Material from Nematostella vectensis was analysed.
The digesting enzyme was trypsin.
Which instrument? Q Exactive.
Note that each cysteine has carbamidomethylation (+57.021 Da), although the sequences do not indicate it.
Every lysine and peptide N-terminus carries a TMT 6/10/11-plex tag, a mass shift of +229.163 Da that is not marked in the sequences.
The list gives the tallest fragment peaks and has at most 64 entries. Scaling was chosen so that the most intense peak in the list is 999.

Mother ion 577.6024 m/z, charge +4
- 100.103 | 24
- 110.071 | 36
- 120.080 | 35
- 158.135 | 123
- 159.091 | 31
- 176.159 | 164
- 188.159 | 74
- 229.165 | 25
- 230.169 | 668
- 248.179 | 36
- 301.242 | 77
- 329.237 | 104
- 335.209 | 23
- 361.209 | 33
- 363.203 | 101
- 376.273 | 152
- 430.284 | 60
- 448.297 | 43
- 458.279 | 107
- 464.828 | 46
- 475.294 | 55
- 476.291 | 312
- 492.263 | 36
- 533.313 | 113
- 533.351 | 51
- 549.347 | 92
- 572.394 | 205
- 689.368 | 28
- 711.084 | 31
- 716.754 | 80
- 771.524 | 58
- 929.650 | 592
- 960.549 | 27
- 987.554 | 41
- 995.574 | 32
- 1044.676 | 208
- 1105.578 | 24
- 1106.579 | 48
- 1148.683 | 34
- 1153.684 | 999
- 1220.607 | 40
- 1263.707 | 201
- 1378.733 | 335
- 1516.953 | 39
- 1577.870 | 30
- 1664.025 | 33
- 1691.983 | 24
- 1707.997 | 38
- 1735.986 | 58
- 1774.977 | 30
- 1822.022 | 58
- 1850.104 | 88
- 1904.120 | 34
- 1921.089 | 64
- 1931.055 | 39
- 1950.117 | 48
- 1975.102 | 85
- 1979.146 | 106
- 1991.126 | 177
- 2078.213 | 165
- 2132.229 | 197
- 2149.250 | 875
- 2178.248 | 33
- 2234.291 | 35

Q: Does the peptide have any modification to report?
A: No, nothing to report.

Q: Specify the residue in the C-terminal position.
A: Lysine, i.e. K.

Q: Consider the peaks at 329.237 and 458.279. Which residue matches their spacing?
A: The gap is 129.042, which matches glutamate (E), residue mass 129.043.

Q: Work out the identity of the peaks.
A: y1 (376.273), y3 (572.394), y4 (929.650), y5 (1044.676), y7 (1516.953), y8 (1664.025), y9 (1850.104), y10 (1979.146), b1 (329.237), b2 (458.279), b5 (1148.683), b6 (1263.707), b7 (1378.733), b8 (1735.986), a1 (301.242), a2 (430.284), a8 (1707.997), immonium F (120.080), immonium W (159.091), whole tag (230.169)

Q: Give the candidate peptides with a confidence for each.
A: VEWFKDDKPVK
Chance of being right: 99%

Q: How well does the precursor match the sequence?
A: -0.2 ppm, based on a calculated m/z of 577.6025.

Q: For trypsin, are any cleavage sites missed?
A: 1 skipped, after K5.